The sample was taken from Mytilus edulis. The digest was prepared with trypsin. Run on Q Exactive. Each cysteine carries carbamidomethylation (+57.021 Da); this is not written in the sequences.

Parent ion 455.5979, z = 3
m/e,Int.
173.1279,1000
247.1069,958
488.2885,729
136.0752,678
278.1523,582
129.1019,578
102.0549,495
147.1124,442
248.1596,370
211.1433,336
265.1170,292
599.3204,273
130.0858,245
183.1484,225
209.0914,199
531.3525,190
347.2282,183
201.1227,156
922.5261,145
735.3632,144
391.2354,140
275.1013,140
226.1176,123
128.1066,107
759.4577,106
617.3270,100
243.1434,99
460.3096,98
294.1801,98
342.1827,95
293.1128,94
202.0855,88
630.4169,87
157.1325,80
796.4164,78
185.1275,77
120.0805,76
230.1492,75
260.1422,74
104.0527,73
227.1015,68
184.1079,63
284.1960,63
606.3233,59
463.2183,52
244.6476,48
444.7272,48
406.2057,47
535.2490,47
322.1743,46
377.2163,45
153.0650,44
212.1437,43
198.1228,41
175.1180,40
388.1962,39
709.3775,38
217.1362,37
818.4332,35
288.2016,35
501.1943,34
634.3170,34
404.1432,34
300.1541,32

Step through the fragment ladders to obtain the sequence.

The precursor m/z of 455.5979 at charge 3+ translates to a neutral mass of 1363.772 Da.

Reading from the C-terminal end, the y series starts at water plus a proton (19.018):
y1 147.1124: +128.0946 = K
y2 248.1596: +101.0472 = T
y3 347.2282: +99.0686 = V
y4 460.3096: +113.0814 = L/I
y5 531.3525: +71.0429 = A
y6 630.4169: +99.0644 = V
y7 759.4577: +129.0408 = E
y8 922.5261: +163.0684 = Y
Remaining mass between the last y ion and MH+: 442.25 = unidentified residues

From a start of one proton (1.007), the b ions read from the N-terminal end:
b2 201.1227: +200.1154 = perhaps L/I + S, or T + V (order unknown)
b 606.3233: +405.2006 = unidentified residues
b 735.3632: +129.0399 = E

b 201.1227 plus y 922.5261 differs from the neutral mass plus two protons by 242.14 = perhaps E + L/I, or K + N (order unknown)

Together the steps give [gap 200.1154][gap 242.14]YEVALVTK, with each open stretch written as its mass. Each L may be isoleucine.

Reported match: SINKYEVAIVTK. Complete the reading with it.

Gap 200.1154 -> SI (200.116)
Gap 242.14 -> NK (242.138)
Its calculated mass is 1363.771 Da, and the precursor gives 1363.772.

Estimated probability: 0.99
Marked peaks: 102.0549: immonium E, 129.1019: y1-H2O+, 130.0858: y1-NH3+, 136.0752: immonium Y, 147.1124: y1+, 173.1279: a2+, 201.1227: b2+, 230.1492: y2-H2O+, 248.1596: y2+, 284.1960: internal-VAI, 300.1541: internal-EVA, 347.2282: y3+, 406.2057: internal-NKY, 444.7272: b8-NH3++, 460.3096: y4+, 463.2183: internal-YEVA, 531.3525: y5+, 535.2490: internal-NKYE, 606.3233: b5+, 630.4169: y6+, 735.3632: b6+, 759.4577: y7+, 922.5261: y8+